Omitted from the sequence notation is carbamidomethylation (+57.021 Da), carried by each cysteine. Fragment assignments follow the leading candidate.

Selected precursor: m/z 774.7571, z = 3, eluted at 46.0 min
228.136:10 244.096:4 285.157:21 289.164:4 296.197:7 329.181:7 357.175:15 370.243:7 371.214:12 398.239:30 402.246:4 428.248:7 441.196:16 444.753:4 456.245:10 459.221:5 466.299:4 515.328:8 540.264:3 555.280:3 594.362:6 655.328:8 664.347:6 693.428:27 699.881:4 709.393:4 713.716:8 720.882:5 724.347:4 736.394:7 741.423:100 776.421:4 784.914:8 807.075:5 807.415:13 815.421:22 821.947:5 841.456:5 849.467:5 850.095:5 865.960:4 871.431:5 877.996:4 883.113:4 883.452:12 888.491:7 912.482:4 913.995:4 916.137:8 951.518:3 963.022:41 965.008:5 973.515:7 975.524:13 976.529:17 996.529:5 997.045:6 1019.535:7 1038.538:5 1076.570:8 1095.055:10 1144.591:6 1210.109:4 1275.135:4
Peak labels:
- y_3, 289.164
- y_4, 402.246
- y_5, 515.328
- y_7, 741.423
- y_7++, 371.214
- y_8, 888.491
- y_8++, 444.753
- y_9, 975.524
- y_10, 1076.570
- y_15++, 815.421
- y_18++, 963.022
- b_2, 228.136
- b_3, 285.157
- b_4, 398.239
- b_6, 594.362
- b_7, 693.428
- a_4, 370.243
- int(PVV), 296.197
- int(PVED), 441.196
- int(PVEDIT), 655.328
Ranked matches:
- NLGIPVVPVEDITSFPEILGGR (99%)
PTMs: none
Theoretical neutral mass: 2321.2631 Da
Share of listed intensity explained: 56%
Bond coverage: 12 of 21
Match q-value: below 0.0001
Protein: Bifunctional purine biosynthesis protein PurH (purH, A0AAC9CYR3)
Position in protein: 55-76

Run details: organism=Flavobacterium sp. F52. Proteolysis was carried out with trypsin. Analysis was carried out on Orbitrap Fusion.